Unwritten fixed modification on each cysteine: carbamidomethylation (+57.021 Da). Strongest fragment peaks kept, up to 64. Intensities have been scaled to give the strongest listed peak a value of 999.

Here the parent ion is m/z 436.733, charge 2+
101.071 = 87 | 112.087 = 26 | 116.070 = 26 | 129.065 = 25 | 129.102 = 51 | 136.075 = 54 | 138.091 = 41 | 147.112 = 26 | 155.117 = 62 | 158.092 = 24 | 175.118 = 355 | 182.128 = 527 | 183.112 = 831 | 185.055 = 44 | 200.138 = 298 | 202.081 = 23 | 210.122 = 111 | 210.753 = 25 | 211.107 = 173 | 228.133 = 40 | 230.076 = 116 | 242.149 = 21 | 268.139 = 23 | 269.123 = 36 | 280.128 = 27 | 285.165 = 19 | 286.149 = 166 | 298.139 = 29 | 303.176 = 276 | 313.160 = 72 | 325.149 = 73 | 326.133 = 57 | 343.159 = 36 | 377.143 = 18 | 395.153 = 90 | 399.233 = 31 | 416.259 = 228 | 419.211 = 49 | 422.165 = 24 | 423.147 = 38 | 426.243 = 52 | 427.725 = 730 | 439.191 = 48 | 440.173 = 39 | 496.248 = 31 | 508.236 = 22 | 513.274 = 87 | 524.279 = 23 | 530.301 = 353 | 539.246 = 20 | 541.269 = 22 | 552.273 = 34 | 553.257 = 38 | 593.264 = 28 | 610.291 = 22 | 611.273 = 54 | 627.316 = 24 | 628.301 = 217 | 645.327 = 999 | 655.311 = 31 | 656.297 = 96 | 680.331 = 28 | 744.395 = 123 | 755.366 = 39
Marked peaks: {"y1 +R": 175.118, "y2 +Q": 303.176, "y3 +L": 416.259, "y4 +N": 530.301, "y5 +D": 645.327, "y6 +V": 744.395, "b2 +QV": 228.133, "b3 +D": 343.159, "y1-NH3": 158.092, "y2-H2O": 285.165, "y2-NH3": 286.149, "y3-NH3": 399.233, "y4-NH3": 513.274, "y5-H2O": 627.316, "y5-NH3": 628.301, "b2-H2O": 210.122, "b2-NH3": 211.107, "b3-H2O": 325.149, "b3-NH3": 326.133, "b4-H2O": 439.191, "b4-NH3": 440.173, "b5-H2O": 552.273, "b5-NH3": 553.257, "b6-H2O": 680.331, "a1": 101.071, "a2": 200.138, "prec-H2O^2+": 427.725, "internal DN-CO": 202.081, "internal DN": 230.076, "internal LQ": 242.149, "imm(R-NH3)": 112.087}
Candidate sequences:
1. QVDNLQR, very high
Mods: none
Calculated mass: 871.4512 Da
Explained intensity: 66%
Backbone bonds with an ion: 6 of 6
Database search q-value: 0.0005
Source protein: Major antigen-like (LOC116302485, A0A6P8ILG1)
Residues: 2719-2725
Termini: one end was not made by the enzyme

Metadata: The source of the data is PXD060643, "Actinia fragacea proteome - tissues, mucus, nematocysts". The biological material was derived from Actinia fragacea. Recorded for this sample: extract: SDT buffer protein extract, trypsin digest. The sample was digested using trypsin. Source instrument: Q Exactive HF.